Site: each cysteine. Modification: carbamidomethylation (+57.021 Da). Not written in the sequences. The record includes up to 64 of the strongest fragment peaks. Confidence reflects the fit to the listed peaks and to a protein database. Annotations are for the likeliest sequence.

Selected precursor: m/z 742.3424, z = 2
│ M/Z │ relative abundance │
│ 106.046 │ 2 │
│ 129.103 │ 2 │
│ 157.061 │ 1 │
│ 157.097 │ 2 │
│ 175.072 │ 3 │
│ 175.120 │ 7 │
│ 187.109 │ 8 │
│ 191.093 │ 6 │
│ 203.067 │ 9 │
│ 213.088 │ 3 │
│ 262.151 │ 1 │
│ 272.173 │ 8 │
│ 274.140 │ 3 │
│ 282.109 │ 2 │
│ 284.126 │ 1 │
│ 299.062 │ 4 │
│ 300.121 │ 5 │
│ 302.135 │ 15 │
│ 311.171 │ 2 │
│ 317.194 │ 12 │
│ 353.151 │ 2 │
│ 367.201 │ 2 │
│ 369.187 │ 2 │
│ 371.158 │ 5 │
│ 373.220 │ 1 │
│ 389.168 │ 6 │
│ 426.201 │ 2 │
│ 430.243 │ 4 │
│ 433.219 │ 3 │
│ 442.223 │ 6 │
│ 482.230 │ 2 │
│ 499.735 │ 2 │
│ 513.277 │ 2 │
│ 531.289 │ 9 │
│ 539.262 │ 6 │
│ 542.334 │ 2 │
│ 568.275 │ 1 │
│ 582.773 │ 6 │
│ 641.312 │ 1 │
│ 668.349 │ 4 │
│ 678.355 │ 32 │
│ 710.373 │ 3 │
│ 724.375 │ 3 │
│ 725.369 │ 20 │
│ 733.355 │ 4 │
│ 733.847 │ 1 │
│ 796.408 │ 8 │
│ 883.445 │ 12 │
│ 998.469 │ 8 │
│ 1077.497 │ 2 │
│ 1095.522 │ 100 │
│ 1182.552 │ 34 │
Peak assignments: y1 at 175.12; y2 at 272.17; y3 at 373.22; y4 at 430.24; y5 at 531.29; y6 at 668.35; y7 at 725.37; y8 at 796.41; y9 at 883.45; y9(2+) at 442.22; y10 at 998.47; y10(2+) at 499.74; y11 at 1095.52; y12 at 1182.55; y13(2+) at 641.31; b2 at 203.07; b3 at 302.14; b4 at 389.17; y5-H2O at 513.28; y9-H2O(2+) at 433.22; y11-H2O(2+) at 539.26; y12-H2O(2+) at 582.77; b3-H2O at 284.13; b4-H2O at 371.16; a2 at 175.07; a3 at 274.14; int. VS at 187.11; int. PD at 213.09; int. SPD-H2O at 282.11; int. SPD at 300.12
Top hit: SDVSPDSAGHTGTPR, 99%
Mods: none; Elemental formula: C59H94N20O25; Calculated mass: 1482.6699 Da; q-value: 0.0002; Observed mass: 1482.670 Da; Order not shown by the fragments: S1-D2

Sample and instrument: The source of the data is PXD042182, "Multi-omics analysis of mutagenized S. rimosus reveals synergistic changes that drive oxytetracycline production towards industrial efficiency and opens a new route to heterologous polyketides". The specimen is from Streptomyces rimosus subsp. rimosus. Sample details: material: cells. Digestion protease: trypsin. Measured on Q Exactive HF. Multiply charged fragments may be listed at their singly charged m/z, since the data were charge-deconvoluted.